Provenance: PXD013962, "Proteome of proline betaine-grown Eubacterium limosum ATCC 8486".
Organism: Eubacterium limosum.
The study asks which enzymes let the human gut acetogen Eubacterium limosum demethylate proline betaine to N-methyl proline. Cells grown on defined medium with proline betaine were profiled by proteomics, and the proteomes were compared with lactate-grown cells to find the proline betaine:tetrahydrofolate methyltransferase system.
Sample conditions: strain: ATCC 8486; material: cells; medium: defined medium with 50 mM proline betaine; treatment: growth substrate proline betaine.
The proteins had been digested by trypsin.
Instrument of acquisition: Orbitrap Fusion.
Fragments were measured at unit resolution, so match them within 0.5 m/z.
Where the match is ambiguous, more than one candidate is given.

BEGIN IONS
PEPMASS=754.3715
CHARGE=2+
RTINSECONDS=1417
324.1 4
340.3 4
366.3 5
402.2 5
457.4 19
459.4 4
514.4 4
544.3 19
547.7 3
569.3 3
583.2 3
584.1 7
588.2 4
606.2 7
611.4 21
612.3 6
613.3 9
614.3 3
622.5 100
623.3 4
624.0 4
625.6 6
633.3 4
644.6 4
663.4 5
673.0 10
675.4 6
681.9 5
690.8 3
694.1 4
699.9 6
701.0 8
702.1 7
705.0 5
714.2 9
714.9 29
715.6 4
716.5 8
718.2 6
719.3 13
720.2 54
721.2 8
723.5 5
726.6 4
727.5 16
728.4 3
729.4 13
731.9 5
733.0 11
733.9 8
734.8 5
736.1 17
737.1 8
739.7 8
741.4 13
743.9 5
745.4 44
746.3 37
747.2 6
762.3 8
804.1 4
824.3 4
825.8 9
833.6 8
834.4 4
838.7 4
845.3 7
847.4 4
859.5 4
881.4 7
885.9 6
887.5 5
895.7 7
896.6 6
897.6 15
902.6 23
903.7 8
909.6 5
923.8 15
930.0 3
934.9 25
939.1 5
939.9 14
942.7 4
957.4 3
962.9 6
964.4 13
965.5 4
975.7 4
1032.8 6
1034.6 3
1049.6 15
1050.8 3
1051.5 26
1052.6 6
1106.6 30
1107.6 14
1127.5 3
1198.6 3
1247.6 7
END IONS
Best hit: YTHGFGVAMSPVNK, 99%
Mods: none
Calculated monoisotopic mass: 1506.7289 Da
Share of listed intensity explained: 41%
Order not fixed by the main ion series: P11-V12, N13-K14
Explained peaks: y4 = 457.4 | y5 = 544.3 | y6 = 675.4 | y9 = 902.6 | y10 = 1049.6 | y11 = 1106.6 | y12++ = 622.5 | y13++ = 673.0 | b3 = 402.2 | b5 = 606.2 | b6 = 663.4 | b7 = 762.3 | b8 = 833.6 | b9 = 964.4 | b10 = 1051.5 | b12 = 1247.6 | y7-NH3 = 729.4 | y12-H2O++ = 613.3 | b5-H2O = 588.2 | precursor-H2O++ = 745.4 | b8 isotope = 834.4 | y9 isotope = 903.7 | b9 isotope = 965.5 | y10 isotope = 1050.8 | b10 isotope = 1052.6 | y11 isotope = 1107.6